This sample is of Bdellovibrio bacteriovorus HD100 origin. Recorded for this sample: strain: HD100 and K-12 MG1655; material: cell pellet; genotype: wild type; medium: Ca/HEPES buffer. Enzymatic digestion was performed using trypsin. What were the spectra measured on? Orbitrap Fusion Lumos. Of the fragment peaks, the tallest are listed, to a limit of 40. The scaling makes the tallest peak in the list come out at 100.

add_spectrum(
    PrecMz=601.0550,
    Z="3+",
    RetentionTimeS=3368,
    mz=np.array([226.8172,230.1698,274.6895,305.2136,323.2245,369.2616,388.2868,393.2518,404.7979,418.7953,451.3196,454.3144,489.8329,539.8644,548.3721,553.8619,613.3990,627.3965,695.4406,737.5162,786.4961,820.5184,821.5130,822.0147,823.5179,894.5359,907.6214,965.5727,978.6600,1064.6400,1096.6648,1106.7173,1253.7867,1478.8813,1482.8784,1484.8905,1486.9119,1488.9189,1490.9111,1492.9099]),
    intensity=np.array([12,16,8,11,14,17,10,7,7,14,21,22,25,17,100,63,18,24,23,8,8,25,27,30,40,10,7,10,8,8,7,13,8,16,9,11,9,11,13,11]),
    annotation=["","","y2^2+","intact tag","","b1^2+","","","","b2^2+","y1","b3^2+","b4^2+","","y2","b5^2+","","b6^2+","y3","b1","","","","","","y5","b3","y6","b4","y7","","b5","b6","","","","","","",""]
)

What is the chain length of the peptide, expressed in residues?
Length: 8 residues.

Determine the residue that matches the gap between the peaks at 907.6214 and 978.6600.
With a residue mass of 71.0371, alanine (A) matches the gap of 71.0386.

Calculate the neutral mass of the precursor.
Take the m/z, subtract 1.00728, multiply what remains by 3, and you get 1800.143 Da.

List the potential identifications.
[TMTpro]-K[TMTpro]VAAQFPK[TMTpro]
Conf.: confident, 99%

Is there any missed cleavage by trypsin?
1; cleavage was missed after K1.

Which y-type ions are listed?
y1, y2, y3, y5, y6 and y7.